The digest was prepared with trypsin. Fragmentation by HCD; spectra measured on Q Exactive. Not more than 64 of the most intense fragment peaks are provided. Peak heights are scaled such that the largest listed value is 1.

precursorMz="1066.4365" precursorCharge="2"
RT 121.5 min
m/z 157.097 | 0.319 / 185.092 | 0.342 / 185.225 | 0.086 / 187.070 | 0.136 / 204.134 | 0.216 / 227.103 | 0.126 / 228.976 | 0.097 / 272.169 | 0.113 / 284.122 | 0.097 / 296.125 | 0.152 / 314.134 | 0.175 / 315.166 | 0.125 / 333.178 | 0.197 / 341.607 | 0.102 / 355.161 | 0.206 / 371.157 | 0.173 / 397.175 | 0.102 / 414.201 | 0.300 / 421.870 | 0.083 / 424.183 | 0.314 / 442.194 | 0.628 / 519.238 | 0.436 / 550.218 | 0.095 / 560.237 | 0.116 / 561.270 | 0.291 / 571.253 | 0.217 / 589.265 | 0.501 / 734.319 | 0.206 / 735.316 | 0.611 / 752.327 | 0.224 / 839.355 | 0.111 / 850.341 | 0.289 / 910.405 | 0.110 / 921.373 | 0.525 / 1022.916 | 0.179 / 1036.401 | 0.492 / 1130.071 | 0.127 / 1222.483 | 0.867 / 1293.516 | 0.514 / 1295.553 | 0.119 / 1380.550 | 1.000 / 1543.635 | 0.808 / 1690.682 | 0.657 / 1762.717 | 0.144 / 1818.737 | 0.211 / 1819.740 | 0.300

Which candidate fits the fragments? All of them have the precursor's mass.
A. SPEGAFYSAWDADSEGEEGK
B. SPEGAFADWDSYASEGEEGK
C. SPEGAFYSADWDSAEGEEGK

Best fit: A
Match counts for b and y ions: 22 for A, 13 for B and 19 for C.

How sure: 99%
Marked peaks:
a2 157.10
b2 185.09
int(EG) 187.07
y2 204.13
int(PE) 227.10
int(PEG) 284.12
b3-H2O 296.13
b3 314.13
y3-H2O 315.17
y3 333.18
int(PEGA) 355.16
b4 371.16
b5-H2O 424.18
b5 442.19
y5 519.24
a6 561.27
b6-H2O 571.25
b6 589.27
b7-H2O 734.32
y7 735.32
b7 752.33
b8 839.36
y8 850.34
b9 910.41
y9 921.37
y19 2+ 1022.92
y10 1036.40
y11 1222.48
y12 1293.52
y13 1380.55
y14 1543.64
y15 1690.68
y17 1818.74
y17 isotope 1819.74